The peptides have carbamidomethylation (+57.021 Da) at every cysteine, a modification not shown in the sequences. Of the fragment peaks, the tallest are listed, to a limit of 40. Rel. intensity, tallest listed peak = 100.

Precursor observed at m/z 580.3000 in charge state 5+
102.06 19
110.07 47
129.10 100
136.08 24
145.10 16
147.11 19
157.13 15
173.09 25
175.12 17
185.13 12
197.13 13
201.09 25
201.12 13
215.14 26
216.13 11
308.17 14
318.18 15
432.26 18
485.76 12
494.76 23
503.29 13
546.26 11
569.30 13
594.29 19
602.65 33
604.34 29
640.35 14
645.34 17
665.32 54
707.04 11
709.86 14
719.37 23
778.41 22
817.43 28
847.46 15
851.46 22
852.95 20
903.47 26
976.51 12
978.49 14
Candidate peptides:
  KTGSYGALAEITASKEGQKEKDTAGVTR at M+1, probable
Mods: none
Elemental formula: C122H206N36O45
Intensity explained: 68%
Peak assignments: 665.32 b(7); 602.65 y(17)+++; 604.34 y(6); 817.43 y(15)++; 215.14 int. IT; 903.47 y(17)++; 201.09 int. AE; 173.09 int. TA; 136.08 Y immonium; 719.37 y(7); 778.41 b(8); 852.95 y(16)++; 594.29 b(6); 102.06 E immonium; 432.26 y(4); 175.12 y(1); 645.34 y(12)++; 145.10 int. TA-CO; 157.13 int. AL-CO; 847.46 y(8); 709.86 y(13)++; 640.35 y(18)+++; 978.49 b(10); 201.12 int. VT; 503.29 y(5); 197.13 int. IT-H2O; 185.13 int. AL; 976.51 y(9); 216.13 int. SK; 707.04 y(20)+++

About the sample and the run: Source species: Homo sapiens. Conditions of this sample: material: peripheral blood mononuclear cells; treatment: inflammatory stimulation plus dexamethasone; extract: nuclear proteins; method: Q Exactive LC-MS/MS. Proteolysis: trypsin. Method used for fragmentation: HCD.